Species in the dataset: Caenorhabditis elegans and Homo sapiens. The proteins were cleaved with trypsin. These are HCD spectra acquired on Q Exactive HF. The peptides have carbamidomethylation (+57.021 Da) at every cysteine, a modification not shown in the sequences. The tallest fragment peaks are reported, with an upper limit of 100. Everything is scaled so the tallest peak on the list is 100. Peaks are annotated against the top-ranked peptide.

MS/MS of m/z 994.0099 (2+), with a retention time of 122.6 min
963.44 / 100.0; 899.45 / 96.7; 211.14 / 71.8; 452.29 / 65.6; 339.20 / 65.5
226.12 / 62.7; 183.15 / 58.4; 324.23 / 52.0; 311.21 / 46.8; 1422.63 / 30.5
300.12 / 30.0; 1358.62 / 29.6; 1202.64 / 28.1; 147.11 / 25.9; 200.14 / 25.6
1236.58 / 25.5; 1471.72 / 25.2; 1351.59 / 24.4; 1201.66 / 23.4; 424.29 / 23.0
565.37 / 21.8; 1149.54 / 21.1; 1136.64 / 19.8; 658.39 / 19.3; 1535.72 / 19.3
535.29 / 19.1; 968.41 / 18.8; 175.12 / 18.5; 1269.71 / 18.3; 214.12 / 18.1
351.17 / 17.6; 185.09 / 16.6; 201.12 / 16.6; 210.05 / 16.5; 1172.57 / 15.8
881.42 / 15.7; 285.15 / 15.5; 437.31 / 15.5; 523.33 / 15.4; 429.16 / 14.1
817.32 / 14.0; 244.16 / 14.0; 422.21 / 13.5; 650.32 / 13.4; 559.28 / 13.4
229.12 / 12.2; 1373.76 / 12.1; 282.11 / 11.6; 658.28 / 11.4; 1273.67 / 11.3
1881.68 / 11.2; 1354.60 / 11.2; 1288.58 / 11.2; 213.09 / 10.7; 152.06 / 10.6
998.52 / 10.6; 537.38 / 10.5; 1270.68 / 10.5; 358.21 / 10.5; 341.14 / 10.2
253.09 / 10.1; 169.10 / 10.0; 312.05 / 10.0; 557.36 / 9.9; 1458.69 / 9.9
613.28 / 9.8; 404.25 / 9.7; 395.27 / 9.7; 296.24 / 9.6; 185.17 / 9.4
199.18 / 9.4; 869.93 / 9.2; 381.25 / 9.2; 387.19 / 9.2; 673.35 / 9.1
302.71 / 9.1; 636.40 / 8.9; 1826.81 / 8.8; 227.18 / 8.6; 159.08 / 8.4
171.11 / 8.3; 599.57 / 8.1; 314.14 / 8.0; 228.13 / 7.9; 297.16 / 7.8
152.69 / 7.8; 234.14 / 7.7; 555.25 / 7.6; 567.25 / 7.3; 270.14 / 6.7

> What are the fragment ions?
ion	m/z
y1 +K	147.11
y3 +GM[+15.9949]	351.17
y4 +A	422.21
y5 +L	535.29
y6 +D	650.32
y9 +PES	963.44
y11 +SV	1149.54
y12 +S	1236.58
y13 +D	1351.59
y14 +A	1422.63
y15 +I	1535.72
b3 +GAP	226.12
b4 +I	339.20
b5 +I	452.29
b6 +I	565.37
b7 +A	636.40
y4-CH4SO	358.21
y9-CH4SO	899.45
y10-CH4SO	998.52
y12-CH4SO	1172.57
y15-CH4SO	1471.72
a4	311.21
a5	424.29
a6	537.38
internal PES	314.14
internal PII	324.23
internal IADS	387.19
internal PESD	429.16
internal PIII	437.31
internal PESDLA	613.28

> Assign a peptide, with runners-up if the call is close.
GAPIIIADSSVPESDLAGM[+15.9949]K (secure, 99%)

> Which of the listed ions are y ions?
y1, y3, y4, y5, y6, y9, y11, y12, y13, y14 and y15.